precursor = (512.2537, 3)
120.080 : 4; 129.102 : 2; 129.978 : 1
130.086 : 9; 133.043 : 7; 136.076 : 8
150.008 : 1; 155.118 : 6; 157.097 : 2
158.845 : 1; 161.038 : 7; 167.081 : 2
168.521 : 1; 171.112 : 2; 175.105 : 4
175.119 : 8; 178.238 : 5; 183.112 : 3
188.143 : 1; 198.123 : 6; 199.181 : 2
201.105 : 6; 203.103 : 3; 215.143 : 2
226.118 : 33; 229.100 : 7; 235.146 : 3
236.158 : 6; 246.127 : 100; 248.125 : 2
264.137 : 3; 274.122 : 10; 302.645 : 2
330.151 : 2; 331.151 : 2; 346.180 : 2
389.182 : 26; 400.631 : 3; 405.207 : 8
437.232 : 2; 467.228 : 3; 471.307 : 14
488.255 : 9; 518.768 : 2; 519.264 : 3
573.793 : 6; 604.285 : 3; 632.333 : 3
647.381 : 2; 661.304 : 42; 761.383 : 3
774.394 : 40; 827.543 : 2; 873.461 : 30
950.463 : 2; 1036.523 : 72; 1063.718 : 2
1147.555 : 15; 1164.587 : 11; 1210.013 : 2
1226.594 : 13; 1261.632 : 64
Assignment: C[Carbamidomethyl]IPQYVIGHYER
Reliability: very high, 99%
Close rivals: none
Formula: C69H103N19O19S
Matched intensity: 78%
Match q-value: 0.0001
Precursor neutral mass: 1533.739 Da
Fragment matches: [(246.127, "a2"), (1036.523, "y8"), (1261.632, "y10"), (661.304, "y5"), (774.394, "y6"), (226.118, "int PQ"), (873.461, "y7"), (389.182, "int PQY"), (1147.555, "y9-NH3"), (1164.587, "y9"), (274.122, "b2"), (488.255, "int PQYV"), (175.119, "y1"), (136.076, "Imm-Y"), (133.043, "a1"), (573.793, "y9-H2O^2"), (198.123, "int PQ-CO"), (467.228, "y3"), (604.285, "y4"), (518.768, "y8^2"), (171.112, "int IG"), (437.232, "y7^2"), (302.645, "y4^2"), (331.151, "y5^2")]

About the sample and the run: The study's record names Spodoptera frugiperda and Trichoplusia ni. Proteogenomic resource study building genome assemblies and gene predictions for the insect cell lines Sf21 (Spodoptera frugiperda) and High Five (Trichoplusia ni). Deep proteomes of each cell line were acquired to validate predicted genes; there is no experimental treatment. Sample details: strain: High Five; material: cells; extract: tryptic peptides, high pH reversed-phase prefractionated; method: MaxQuant Andromeda peak list, HCD FTMS. Protein cleavage by trypsin. The peak lists were processed by MaxQuant, which moves fragments of known charge to their 1+ m/z.